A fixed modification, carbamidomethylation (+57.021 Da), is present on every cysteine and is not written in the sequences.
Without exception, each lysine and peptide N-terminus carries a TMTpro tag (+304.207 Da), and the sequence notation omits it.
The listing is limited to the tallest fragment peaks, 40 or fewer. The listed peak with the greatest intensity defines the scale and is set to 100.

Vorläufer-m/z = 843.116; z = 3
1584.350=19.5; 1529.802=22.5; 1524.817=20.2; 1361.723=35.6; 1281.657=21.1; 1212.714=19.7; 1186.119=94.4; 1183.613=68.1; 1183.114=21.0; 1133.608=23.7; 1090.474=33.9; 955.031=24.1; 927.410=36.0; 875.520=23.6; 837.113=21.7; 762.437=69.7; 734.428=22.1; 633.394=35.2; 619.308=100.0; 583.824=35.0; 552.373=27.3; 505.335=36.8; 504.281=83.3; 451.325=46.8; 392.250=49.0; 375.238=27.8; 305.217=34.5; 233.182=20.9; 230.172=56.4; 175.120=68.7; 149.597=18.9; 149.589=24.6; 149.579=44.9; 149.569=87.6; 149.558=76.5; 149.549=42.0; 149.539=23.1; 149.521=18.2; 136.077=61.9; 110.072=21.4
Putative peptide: SIQEIQ(deam)ELDKDDESLR
Probability: 95%
Runners-up: none close
Chemical formula: C95[13C]14H181N23[15N]4O40; Share of listed intensity explained: 43%; Source protein: Rho GDP-dissociation inhibitor 1 (Arhgdia, Q99PT1); Location: 34-49; Organism: Mus musculus
Explained peaks:
1584.350=19.5 unassigned; 1529.802=22.5 unassigned; 1524.817=20.2 unassigned; 1361.723=35.6 b9; 1281.657=21.1 y8; 1212.714=19.7 unassigned; 1186.119=94.4 unassigned; 1183.613=68.1 unassigned; 1183.114=21.0 unassigned; 1133.608=23.7 b7; 1090.474=33.9 unassigned; 955.031=24.1 b11(2+); 927.410=36.0 unassigned; 875.520=23.6 b5; 837.113=21.7 parent-H2O(3+); 762.437=69.7 b4; 734.428=22.1 unassigned; 633.394=35.2 b3; 619.308=100.0 y5; 583.824=35.0 y7(2+); 552.373=27.3 unassigned; 505.335=36.8 b2; 504.281=83.3 y4; 451.325=46.8 unassigned; 392.250=49.0 b1; 375.238=27.8 y3; 305.217=34.5 intact tag; 233.182=20.9 unassigned; 230.172=56.4 unassigned; 175.120=68.7 y1; 149.597=18.9 unassigned; 149.589=24.6 unassigned; 149.579=44.9 unassigned; 149.569=87.6 unassigned; 149.558=76.5 unassigned; 149.549=42.0 unassigned; 149.539=23.1 unassigned; 149.521=18.2 unassigned; 136.077=61.9 unassigned; 110.072=21.4 unassigned

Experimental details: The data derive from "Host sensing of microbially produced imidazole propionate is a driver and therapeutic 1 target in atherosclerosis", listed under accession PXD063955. The sample analysed here came from Mus musculus. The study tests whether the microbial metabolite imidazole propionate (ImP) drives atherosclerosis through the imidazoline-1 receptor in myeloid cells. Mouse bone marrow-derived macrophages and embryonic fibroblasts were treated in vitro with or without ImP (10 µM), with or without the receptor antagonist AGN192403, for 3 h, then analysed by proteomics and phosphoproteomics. Digestion was done with trypsin. The instrument was Orbitrap Fusion, and the fragmentation method was HCD.